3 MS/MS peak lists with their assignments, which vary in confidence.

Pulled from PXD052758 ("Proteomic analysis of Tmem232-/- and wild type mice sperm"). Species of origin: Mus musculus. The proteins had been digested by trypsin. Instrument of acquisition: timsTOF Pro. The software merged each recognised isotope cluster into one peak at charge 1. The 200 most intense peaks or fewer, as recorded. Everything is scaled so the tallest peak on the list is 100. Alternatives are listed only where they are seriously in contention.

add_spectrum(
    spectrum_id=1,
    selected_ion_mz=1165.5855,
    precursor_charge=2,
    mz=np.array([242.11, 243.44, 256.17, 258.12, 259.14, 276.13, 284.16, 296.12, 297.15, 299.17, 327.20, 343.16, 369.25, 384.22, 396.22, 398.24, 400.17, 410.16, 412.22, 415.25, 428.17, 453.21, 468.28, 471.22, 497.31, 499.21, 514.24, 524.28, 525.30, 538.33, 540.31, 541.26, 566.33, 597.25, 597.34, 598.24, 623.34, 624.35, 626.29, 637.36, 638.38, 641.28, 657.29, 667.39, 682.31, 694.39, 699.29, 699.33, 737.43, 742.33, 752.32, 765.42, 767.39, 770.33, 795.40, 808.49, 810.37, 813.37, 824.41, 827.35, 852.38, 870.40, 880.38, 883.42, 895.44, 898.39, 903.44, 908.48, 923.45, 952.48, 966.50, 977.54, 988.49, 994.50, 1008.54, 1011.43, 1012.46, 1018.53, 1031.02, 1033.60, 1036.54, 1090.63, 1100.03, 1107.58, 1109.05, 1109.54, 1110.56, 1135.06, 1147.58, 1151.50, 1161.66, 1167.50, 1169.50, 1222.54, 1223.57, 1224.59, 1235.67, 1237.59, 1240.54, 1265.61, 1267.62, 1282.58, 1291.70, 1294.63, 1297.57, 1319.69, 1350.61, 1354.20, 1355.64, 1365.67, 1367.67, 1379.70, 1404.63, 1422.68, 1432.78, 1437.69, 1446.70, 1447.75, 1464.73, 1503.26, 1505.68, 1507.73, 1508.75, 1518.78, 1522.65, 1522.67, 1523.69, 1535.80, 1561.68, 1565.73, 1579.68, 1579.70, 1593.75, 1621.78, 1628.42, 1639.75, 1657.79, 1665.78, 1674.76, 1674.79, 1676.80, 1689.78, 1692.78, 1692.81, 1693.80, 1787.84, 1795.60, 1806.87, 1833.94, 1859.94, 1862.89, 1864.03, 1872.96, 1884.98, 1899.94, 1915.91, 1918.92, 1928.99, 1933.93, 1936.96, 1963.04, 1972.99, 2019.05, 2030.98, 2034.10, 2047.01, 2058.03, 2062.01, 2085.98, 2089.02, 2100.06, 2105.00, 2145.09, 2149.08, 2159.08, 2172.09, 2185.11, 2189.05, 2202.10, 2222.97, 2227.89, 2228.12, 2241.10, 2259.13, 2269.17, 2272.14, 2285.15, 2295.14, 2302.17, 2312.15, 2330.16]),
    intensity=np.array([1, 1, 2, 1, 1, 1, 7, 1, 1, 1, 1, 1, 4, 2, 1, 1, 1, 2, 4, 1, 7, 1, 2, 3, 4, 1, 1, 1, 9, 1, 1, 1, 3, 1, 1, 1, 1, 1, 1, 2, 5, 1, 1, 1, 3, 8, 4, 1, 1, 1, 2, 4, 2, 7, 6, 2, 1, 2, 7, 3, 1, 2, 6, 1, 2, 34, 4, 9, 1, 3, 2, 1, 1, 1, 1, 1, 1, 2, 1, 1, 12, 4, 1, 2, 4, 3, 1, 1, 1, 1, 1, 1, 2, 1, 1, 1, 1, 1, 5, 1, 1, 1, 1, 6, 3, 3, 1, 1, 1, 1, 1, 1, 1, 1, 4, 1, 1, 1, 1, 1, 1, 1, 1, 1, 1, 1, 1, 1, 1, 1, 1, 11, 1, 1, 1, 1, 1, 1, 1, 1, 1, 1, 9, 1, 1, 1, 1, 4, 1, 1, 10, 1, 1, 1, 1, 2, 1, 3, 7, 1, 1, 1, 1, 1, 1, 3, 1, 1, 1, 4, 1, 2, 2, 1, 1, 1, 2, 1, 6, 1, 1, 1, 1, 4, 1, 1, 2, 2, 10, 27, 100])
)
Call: unassigned

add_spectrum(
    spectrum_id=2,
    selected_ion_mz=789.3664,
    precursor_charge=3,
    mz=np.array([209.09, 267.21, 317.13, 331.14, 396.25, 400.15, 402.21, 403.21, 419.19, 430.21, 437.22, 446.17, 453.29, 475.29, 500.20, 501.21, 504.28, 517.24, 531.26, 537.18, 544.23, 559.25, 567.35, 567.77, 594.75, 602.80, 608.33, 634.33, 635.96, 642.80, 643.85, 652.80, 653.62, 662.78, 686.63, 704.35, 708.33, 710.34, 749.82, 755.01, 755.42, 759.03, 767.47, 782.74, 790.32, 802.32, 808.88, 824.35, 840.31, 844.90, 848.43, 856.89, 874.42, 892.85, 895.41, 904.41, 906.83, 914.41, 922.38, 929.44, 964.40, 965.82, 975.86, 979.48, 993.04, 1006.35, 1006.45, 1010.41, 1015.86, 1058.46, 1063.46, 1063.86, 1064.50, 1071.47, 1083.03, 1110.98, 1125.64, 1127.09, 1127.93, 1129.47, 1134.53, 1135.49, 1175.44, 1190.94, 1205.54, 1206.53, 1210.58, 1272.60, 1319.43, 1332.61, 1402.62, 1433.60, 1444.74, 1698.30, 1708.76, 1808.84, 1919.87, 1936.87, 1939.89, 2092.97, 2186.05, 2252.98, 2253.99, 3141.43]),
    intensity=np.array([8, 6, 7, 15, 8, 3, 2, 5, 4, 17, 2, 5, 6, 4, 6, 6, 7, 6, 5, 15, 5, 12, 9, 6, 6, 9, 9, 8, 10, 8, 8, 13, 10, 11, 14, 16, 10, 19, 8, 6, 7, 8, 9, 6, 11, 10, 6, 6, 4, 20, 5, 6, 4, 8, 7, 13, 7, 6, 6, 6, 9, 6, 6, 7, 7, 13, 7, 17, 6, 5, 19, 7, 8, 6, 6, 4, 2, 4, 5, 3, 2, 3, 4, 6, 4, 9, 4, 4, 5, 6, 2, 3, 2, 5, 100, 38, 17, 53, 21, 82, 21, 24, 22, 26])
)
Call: unidentified

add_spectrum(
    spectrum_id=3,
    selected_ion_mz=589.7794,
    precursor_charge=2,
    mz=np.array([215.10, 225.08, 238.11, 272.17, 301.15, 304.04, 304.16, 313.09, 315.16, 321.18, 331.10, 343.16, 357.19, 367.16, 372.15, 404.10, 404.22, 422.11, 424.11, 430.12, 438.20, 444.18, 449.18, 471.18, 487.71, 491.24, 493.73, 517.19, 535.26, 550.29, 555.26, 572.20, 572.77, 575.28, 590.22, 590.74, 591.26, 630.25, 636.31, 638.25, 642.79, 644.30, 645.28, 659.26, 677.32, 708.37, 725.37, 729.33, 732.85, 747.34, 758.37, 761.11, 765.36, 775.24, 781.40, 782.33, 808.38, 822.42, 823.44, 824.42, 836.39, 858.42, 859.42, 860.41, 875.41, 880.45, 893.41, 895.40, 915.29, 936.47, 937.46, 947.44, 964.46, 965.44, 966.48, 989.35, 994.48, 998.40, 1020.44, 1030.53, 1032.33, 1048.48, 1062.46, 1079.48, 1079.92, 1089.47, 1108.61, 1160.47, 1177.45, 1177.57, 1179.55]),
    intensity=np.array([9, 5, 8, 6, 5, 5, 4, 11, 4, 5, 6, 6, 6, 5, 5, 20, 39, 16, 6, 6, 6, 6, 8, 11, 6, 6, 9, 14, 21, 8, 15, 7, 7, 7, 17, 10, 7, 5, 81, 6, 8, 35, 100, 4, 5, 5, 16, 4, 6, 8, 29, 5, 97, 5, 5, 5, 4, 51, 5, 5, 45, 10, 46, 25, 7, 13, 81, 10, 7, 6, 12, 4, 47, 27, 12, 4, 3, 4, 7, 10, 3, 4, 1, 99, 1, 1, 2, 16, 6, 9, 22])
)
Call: VDAGAETMTQR
Match probability: 90%
PTMs: none | Elemental formula: C46H79N15O19S | Error: +3.8 ppm | Matched intensity: 42%
Explained peaks: {"404.22": "y3", "535.26": "y4", "636.31": "y5", "765.36": "y6", "836.39": "y7", "893.41": "y8", "964.46": "y9", "1079.48": "y10", "215.10": "b2", "343.16": "b4", "644.30": "b7", "747.34": "y6-18", "875.41": "y8-18", "438.20": "y8-18^2", "947.44": "y9-17", "1062.46": "y10-17"}